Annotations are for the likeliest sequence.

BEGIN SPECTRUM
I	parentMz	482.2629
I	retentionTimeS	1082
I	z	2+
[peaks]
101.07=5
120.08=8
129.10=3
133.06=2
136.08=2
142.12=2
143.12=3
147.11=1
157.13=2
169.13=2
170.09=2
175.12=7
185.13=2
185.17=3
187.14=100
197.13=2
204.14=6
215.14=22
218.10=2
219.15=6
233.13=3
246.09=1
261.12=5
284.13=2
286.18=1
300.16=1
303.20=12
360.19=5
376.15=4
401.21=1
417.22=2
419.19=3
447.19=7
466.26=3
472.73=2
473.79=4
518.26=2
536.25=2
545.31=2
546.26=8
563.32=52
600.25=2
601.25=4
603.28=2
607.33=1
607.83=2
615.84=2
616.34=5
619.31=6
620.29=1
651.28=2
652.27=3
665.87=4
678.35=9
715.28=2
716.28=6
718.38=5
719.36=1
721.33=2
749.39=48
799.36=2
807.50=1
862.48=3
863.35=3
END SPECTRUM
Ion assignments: 147.11 (y1 +K); 204.14 (y2 +G); 303.20 (y3 +V); 466.26 (y4 +Y); 563.32 (y5 +P); 678.35 (y6 +D); 749.39 (y7 +A); 215.14 (b2 +TL); 286.18 (b3 +A); 401.21 (b4 +D); 129.10 (y1-H2O); 197.13 (b2-H2O); 187.14 (a2); 157.13 (internal-LA-CO); 185.13 (internal-LA); 233.13 (internal-PY-CO); 261.12 (internal-PY); 284.13 (internal-ADP); 300.16 (internal-LAD); 360.19 (internal-PYV); 376.15 (internal-DPY); 417.22 (internal-PYVG); 447.19 (internal-ADPY); 136.08 (Y immonium)
Matches: {"TLADPYVGK": "99%"}
Modifications: none
Calculated monoisotopic mass: 962.5073 Da
Mass error: +4.1 ppm
Explained intensity: 70%
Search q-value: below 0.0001
Measured neutral mass: 962.511 Da
Residues whose order the peaks leave open: T1-L2

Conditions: The biological material was derived from Desulfofundulus sp. TPOSR. Sample conditions: strain: TPOSR (DSM 110707); genome: GCF_011393055.1; material: cells; treatment: lactate (20 mM) as electron donor; time: mid-exponential phase. Protein digestion was performed with trypsin. Run on Orbitrap Exploris 480, fragmented with HCD.